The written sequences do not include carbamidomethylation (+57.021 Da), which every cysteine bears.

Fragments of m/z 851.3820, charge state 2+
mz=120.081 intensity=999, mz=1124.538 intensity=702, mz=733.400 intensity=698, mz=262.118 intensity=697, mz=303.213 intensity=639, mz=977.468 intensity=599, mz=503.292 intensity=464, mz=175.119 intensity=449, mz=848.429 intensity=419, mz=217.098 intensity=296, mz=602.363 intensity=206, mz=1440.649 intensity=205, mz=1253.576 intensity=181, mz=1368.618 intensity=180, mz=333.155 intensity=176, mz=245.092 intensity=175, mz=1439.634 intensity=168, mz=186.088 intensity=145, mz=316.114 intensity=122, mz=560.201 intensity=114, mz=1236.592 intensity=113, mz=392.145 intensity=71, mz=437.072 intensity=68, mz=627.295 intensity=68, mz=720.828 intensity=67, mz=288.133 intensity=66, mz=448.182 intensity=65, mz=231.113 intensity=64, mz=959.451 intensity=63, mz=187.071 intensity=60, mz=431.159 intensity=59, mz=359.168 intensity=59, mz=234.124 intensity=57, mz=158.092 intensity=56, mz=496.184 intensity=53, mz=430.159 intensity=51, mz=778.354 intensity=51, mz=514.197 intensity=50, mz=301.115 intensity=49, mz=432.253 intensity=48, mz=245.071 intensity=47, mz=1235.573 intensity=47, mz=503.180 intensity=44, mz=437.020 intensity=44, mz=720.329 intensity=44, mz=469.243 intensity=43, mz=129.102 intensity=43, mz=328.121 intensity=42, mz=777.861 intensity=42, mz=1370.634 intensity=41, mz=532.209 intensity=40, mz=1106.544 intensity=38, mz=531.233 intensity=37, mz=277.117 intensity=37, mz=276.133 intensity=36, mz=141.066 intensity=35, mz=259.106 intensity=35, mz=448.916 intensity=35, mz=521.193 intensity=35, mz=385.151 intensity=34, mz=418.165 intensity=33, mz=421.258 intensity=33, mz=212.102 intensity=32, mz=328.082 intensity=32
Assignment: FNADEFEDMVAEKR isolated at M+1
Probability correct: 0.90
Formula: C73H109N19O26S | Theoretical neutral mass: 1699.7512 Da | Protein match: Large ribosomal subunit protein uL16 (RPL10, P27635) | Neutral mass: 1700.749 Da (M+1 peak) | Residues the ladder does not order: F1-N2
Identified fragments: 175.12 y(1), 303.21 y(2), 432.25 y(3), 503.29 y(4), 602.36 y(5), 733.40 y(6), 848.43 y(7), 977.47 y(8), 1124.54 y(9), 1253.58 y(10), 627.30 y(10)++, 1368.62 y(11), 1439.63 y(12), 720.33 y(12)++, 262.12 b(2), 333.16 b(3), 448.18 b(4), 158.09 y(1)-NH3, 959.45 y(8)-H2O, 1235.57 y(10)-H2O, 245.09 b(2)-NH3, 431.16 b(4)-NH3, 560.20 b(5)-NH3, 234.12 a(2), 186.09 NA internal, 187.07 AD internal, 259.11 EF-H2O internal, 277.12 EF internal, 301.12 NAD internal, 316.11 ADE internal, 392.15 DEF internal, 430.16 NADE internal, 120.08 Imm-F, 720.83 y(12)++ isotope, 1440.65 y(12) isotope

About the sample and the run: This one is from Homo sapiens. Protease used: trypsin. Method used for fragmentation: HCD.